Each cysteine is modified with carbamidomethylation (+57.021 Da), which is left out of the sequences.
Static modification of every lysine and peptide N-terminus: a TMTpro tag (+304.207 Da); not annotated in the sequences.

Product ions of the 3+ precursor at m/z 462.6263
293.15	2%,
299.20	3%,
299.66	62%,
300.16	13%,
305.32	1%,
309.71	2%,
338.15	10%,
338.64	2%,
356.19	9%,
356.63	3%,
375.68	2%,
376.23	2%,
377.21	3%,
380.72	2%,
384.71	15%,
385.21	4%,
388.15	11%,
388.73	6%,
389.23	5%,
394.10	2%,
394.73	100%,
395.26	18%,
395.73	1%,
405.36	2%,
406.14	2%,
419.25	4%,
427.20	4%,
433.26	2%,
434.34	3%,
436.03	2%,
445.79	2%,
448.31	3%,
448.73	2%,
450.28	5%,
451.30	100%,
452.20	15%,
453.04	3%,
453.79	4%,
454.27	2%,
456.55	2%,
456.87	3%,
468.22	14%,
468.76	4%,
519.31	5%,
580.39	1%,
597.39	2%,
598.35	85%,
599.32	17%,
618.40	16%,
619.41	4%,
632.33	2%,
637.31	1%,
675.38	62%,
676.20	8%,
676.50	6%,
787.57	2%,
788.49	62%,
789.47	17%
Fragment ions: [(451.30, "y1 +K"), (598.35, "y2 +F"), (299.66, "y2^2"), (356.19, "y3^2 +L"), (384.71, "y4^2 +G"), (519.31, "b2 +DV"), (618.40, "b3 +V"), (675.38, "b4 +G"), (338.15, "b4^2"), (788.49, "b5 +L"), (394.73, "b5^2"), (468.22, "b6^2 +F"), (452.20, "y1+i"), (599.32, "y2+i"), (619.41, "b3+i"), (676.20, "b4+i"), (789.47, "b5+i")]
Putative peptide: DVVGLFK - 0.99
PTMs: only the fixed ones
Theoretical neutral mass: 1384.8575 Da
Error: -0.3 ppm
Explained intensity: 81%
Bonds covered: 5 of 6
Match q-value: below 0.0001
From protein: Protein often found in Actinomycetes clustered with signal peptidase and/or RNaseHII (KY5_5785, A0A291QH84)
Species: Streptomyces formicae
Stretches of unproven order: D1-V2

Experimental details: Species of origin: Streptomyces formicae. Conditions of this sample: material: whole-cell biomass; medium: SFM agar; time: 5 days growth. Enzyme used for proteolysis: trypsin. Peptides were fragmented with CID and the spectra were recorded on Orbitrap Eclipse. Low-resolution MS/MS; allow 0.5 m/z on fragment masses.